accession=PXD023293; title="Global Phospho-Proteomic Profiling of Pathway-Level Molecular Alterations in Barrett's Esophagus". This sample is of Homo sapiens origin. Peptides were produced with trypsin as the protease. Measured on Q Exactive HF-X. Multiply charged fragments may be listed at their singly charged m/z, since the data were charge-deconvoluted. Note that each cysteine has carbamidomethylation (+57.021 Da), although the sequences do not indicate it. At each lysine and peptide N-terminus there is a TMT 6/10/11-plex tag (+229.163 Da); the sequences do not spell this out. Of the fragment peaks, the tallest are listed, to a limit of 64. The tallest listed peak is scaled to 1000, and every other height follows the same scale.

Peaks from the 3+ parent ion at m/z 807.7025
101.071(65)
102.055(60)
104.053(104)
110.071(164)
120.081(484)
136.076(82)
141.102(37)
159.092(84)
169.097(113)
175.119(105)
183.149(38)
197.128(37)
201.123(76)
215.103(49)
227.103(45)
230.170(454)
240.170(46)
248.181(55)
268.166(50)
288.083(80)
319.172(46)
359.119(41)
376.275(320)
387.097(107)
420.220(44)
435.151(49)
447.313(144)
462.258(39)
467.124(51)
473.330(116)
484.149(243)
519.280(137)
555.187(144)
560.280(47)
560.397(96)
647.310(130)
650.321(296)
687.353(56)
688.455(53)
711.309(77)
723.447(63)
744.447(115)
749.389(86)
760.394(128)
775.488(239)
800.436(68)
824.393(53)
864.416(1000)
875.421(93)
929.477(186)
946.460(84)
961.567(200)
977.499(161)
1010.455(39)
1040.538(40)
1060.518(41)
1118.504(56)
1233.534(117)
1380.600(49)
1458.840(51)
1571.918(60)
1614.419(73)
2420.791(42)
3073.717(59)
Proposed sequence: TMGMVDIFN(deam)GDADLSGM(ox)TGSR (confidence 0.90)
PTMs: deamidation on N9 and oxidation on M17; Elemental formula: C96[13C]4H162N25[15N]O37S3; Mass error: -0.2 ppm; Intensity explained: 53%; Bonds covered: 12 of 20; Observed mass: 2420.086 Da; Order not fixed by the main ion series: T1-M2, F8-D11, A12-D13, S15-M17, G19-S20
Matched peaks:
864.416,b6
120.081,immonium F
230.170,whole tag
650.321,b4
977.499,b7
519.280,b3
647.310,y7-CH4SO
760.394,y8-CH4SO
1233.534,y13-CH4SO
175.119,y1
104.053,immonium M
875.421,y9-CH4SO
749.389,b5
946.460,y10-CH4SO
288.083,internal-N(deam)GD
711.309,y7
1118.504,y12-CH4SO
824.393,y8
435.151,internal-FN(deam)GD
1380.600,y14-CH4SO
560.280,y6-CH4SO
319.172,y3
420.220,y4
359.119,internal-N(deam)GDA
462.258,b2
1010.455,y10